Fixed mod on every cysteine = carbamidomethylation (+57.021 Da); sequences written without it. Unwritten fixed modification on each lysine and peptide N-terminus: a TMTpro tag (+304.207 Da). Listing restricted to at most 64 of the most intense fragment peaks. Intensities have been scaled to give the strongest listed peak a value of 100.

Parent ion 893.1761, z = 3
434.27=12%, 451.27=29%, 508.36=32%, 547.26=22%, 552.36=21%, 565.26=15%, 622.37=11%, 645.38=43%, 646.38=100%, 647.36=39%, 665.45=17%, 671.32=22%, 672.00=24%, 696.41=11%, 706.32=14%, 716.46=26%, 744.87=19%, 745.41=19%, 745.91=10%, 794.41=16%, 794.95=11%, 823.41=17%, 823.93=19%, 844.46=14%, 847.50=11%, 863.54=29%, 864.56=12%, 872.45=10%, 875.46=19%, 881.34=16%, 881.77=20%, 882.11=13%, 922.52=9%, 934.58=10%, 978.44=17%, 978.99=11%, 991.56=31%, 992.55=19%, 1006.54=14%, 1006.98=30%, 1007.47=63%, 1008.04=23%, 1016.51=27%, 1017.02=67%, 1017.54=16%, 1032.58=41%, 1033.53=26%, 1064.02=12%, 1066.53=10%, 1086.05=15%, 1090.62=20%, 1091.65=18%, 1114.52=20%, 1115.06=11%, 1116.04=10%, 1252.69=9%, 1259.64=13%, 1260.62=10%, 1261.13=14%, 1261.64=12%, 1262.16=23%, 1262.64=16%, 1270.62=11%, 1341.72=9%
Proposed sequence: ELVPSSDPIVFVVGAFAHGK
Chance of being right: 0.99
Modifications: only the fixed ones; Error: -2.7 ppm; Explained intensity: 49%; Bonds covered: 15 of 19; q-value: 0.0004; Protein match: Ribosomal RNA small subunit methyltransferase NEP1 (EMG1, Q92979); Taxon: Homo sapiens; Order taken from the database: P4-S6, P8-V10
Labelled peaks:
434.27=12% <b1>, 451.27=29% <y1>, 508.36=32% <y2>, 547.26=22% <b2>, 552.36=21% <unknown>, 565.26=15% <unknown>, 622.37=11% <unknown>, 645.38=43% <y3>, 646.38=100% <b3>, 647.36=39% <b3 M+1>, 665.45=17% <unknown>, 671.32=22% <b10²⁺>, 672.00=24% <unknown>, 696.41=11% <unknown>, 706.32=14% <unknown>, 716.46=26% <y4>, 744.87=19% <b11²⁺>, 745.41=19% <unknown>, 745.91=10% <unknown>, 794.41=16% <b12²⁺>, 794.95=11% <unknown>, 823.41=17% <y13²⁺>, 823.93=19% <unknown>, 844.46=14% <b13²⁺>, 847.50=11% <unknown>, 863.54=29% <y5>, 864.56=12% <y5 M+1>, 872.45=10% <unknown>, 875.46=19% <unknown>, 881.34=16% <y14²⁺>, 881.77=20% <unknown>, 882.11=13% <unknown>, 922.52=9% <unknown>, 934.58=10% <y6>, 978.44=17% <unknown>, 978.99=11% <unknown>, 991.56=31% <y7>, 992.55=19% <y7 M+1>, 1006.54=14% <unknown>, 1006.98=30% <unknown>, 1007.47=63% <unknown>, 1008.04=23% <unknown>, 1016.51=27% <y17²⁺>, 1017.02=67% <unknown>, 1017.54=16% <unknown>, 1032.58=41% <b7>, 1033.53=26% <b7 M+1>, 1064.02=12% <unknown>, 1066.53=10% <unknown>, 1086.05=15% <b18²⁺>, 1090.62=20% <y8>, 1091.65=18% <unknown>, 1114.52=20% <unknown>, 1115.06=11% <unknown>, 1116.04=10% <unknown>, 1252.69=9% <unknown>, 1259.64=13% <unknown>, 1260.62=10% <unknown>, 1261.13=14% <unknown>, 1261.64=12% <unknown>, 1262.16=23% <unknown>, 1262.64=16% <unknown>, 1270.62=11% <unknown>, 1341.72=9% <b10>

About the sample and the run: This sample is of Homo sapiens origin. Conditions of this sample: strain: Ramos; material: cells; extract: streptavidin enrichment of probe-labelled proteins (protein-directed ABPP); method: TMT multiplex, MS3, Orbitrap; multiplexed conditions: DMSO or competitors FWG-1A, FWG-1B, FWG-2A, FWG-2B (50 µM, 3 h) followed by alkyne probes FWG-3A, FWG-3B, FWG-4A, FWG-4B (10 µM, 1 h); fraction: 10. Protease: trypsin. The method of fragmentation was CID. Fragment tolerance: 0.5 m/z.